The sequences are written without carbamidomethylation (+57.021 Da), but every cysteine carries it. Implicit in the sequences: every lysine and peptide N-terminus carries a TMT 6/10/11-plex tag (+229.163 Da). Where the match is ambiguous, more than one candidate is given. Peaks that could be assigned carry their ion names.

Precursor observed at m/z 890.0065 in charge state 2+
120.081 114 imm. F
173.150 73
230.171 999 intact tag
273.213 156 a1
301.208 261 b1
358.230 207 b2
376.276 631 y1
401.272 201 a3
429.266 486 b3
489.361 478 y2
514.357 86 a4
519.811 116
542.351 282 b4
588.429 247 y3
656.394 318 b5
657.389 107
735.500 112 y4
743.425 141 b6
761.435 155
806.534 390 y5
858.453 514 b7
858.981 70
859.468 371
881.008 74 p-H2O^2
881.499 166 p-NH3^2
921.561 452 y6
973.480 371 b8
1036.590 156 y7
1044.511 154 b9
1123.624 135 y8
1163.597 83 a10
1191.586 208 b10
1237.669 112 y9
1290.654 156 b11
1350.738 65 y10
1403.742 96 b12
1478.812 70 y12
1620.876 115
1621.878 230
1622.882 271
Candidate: AGALNSN(+0.98)DAFVLK
How sure: 0.99
Mods: deamidation on N7 | Formula: C74[13C]8H133N17[15N]2O24 | Calculated mass: 1777.9980 Da | Bonds covered: 12 of 12 | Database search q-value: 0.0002

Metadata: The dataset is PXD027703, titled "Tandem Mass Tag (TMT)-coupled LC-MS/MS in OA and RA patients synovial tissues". Source species: Homo sapiens. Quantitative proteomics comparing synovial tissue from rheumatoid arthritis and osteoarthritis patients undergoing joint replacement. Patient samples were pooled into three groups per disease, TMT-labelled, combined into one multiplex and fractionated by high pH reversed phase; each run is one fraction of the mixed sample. The sample: run type: fraction series; material: synovial tissue; mixed groups: rheumatoid arthritis pools and osteoarthritis pools; extract: high pH reversed-phase peptide fraction. The peptides result from digestion with trypsin. The mass spectrometer used was Q Exactive, with HCD as the fragmentation method.